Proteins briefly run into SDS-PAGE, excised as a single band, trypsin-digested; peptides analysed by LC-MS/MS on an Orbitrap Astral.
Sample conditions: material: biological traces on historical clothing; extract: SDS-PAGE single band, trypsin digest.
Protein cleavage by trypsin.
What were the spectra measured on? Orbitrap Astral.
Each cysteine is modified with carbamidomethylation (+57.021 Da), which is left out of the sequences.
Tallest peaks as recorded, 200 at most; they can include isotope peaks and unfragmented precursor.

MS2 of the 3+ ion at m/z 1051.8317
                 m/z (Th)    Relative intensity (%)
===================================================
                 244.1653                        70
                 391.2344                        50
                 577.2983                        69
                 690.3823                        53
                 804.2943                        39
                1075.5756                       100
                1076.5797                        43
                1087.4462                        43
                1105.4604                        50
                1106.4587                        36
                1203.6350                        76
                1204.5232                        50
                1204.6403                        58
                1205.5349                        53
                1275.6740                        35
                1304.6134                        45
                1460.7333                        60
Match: SWHDDYSTLVVENFGEAQGTNILADFPK
Confidence: fairly high
Not ruled out: -
Modified residues: none; Chemical formula: C142H205N35O47; Calculated mass: 3152.4727 Da; Intensity explained: 91%; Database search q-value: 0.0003; Neutral mass: 3152.473 Da
Ion assignments: y2 = 244.1653 | y3 = 391.2344 | y5 = 577.2983 | y6 = 690.3823 | b6 = 804.2943 | y10 = 1075.5756 | y10 iso1 = 1076.5797 | b9-18 = 1087.4462 | b9 = 1105.4604 | b9 iso1 = 1106.4587 | y11 = 1203.6350 | b10 = 1204.5232 | y11 iso1 = 1204.6403 | b10 iso1 = 1205.5349 | y14 = 1460.7333